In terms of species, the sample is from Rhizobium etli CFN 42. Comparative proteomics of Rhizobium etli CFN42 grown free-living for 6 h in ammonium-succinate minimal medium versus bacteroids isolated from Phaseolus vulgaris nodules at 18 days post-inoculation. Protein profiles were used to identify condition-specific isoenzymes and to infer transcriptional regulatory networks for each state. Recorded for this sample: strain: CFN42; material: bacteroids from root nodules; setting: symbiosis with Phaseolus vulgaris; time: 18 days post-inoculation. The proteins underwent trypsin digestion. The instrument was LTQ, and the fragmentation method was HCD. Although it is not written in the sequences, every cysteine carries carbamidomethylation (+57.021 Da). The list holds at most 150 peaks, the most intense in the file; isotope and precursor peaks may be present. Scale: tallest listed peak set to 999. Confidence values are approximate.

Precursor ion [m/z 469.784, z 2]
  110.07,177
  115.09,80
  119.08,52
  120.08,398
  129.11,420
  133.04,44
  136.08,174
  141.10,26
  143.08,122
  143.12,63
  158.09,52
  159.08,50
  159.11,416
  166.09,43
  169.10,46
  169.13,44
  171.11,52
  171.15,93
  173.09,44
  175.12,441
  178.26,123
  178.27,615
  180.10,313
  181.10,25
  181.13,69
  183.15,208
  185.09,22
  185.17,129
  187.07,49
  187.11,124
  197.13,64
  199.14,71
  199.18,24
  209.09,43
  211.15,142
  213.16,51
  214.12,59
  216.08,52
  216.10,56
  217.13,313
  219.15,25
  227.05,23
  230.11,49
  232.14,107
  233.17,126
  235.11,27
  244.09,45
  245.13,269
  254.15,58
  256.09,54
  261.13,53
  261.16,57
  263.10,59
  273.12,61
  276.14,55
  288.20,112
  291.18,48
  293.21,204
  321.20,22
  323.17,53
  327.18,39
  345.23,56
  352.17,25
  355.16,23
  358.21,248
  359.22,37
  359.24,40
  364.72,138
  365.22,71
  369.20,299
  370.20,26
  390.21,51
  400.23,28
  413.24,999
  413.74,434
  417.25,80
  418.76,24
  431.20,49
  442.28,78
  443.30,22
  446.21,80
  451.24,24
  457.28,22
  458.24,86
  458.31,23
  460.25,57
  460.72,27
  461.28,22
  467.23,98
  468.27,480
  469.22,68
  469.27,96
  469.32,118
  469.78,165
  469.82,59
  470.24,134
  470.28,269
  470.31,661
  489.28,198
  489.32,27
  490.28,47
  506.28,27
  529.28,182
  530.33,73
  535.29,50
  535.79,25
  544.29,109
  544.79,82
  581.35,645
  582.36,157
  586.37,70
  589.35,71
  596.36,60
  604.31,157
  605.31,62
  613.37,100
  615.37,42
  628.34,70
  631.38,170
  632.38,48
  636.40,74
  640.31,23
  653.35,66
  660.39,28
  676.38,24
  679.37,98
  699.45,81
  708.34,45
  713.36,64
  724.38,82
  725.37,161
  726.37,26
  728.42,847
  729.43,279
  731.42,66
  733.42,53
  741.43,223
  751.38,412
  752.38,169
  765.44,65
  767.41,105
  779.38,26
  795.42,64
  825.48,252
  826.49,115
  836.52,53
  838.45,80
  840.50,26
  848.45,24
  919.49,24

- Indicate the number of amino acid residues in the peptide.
  The peptide is 8 residues long.

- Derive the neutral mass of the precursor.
  Computed: 937.553 Da. Method: (m/z − 1.00728) × 2.

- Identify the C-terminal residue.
  Arginine [R].

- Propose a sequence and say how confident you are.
  LPFLVHGR
Confidence: 99%

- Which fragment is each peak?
  110.07 immonium H; 120.08 immonium F; 158.09 y1-NH3; 175.12 y1; 183.15 a2; 211.15 b2; 232.14 y2; 291.18 y5^2; 352.17 y3-NH3; 358.21 b3; 359.22 b3 13C; 364.72 y6^2; 365.22 y6^2 13C; 369.20 y3; 370.20 y3 13C; 413.24 y7^2; 413.74 y7^2 13C; 451.24 y4-NH3; 457.28 int PFLV; 469.78 p^2; 581.35 y5; 582.36 y5 13C; 728.42 y6; 729.43 y6 13C; 825.48 y7; 826.49 y7 13C

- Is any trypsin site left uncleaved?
  Missed cleavages: none.

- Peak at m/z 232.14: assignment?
  Peak m/z 232.14 -> y2: the last 2 residues (GR), charge 1+.

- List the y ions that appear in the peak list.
  y1, y2, y3, y5, y6 and y7.